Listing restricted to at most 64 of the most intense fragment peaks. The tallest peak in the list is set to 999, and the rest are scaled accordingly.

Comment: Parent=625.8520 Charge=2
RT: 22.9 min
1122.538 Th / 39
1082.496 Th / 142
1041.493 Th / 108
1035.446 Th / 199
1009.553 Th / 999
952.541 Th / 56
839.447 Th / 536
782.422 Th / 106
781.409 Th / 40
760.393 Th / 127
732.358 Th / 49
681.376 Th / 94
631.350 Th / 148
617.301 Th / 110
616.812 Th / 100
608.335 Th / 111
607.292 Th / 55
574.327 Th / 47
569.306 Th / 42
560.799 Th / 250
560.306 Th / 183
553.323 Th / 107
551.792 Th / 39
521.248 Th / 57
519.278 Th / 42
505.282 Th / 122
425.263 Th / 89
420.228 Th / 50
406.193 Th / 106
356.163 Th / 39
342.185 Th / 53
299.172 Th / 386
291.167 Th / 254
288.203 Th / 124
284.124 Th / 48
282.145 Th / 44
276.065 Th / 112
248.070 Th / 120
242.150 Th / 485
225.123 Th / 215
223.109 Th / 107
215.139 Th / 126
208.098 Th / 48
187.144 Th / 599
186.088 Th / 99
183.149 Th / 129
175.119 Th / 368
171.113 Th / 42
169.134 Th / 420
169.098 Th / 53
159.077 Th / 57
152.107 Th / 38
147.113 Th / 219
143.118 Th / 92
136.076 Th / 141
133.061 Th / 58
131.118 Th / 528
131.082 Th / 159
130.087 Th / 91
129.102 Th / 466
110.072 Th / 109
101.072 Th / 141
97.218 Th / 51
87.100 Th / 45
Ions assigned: 1009.553 (y9); 839.447 (y7); 242.150 (b2); 299.172 (b3); 175.119 (y1); 560.799 (y10-NH3²⁺); 225.123 (b2-NH3); 560.306 (y10-H2O²⁺); 131.082 (internal GT-CO); 101.072 (imm Q); 288.203 (y2); 505.282 (y9²⁺); 110.072 (imm H); 553.323 (y4); 782.422 (y6); 186.088 (internal QG); 681.376 (y5); 143.118 (internal GL-CO); 425.263 (y3); 159.077 (internal GT); 952.541 (y8); 420.228 (y7²⁺); 282.145 (b3-NH3); 171.113 (internal GL); 569.306 (y10²⁺)
Best candidate: LQGLGTQQHLR (prob. 0.99)
Chemical formula: C53H91N19O16
Calculated monoisotopic mass: 1249.6891 Da
Precursor mass error: +0.3 ppm
Intensity explained: 48%
Bonds covered: 10 of 10
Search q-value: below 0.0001
Species: Myxococcus xanthus
Stretches of unproven order: none

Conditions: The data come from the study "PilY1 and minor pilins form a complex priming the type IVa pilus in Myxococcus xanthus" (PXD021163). Sample: Myxococcus xanthus DK 1622. Protein digestion was performed with trypsin. Instrument: Q Exactive.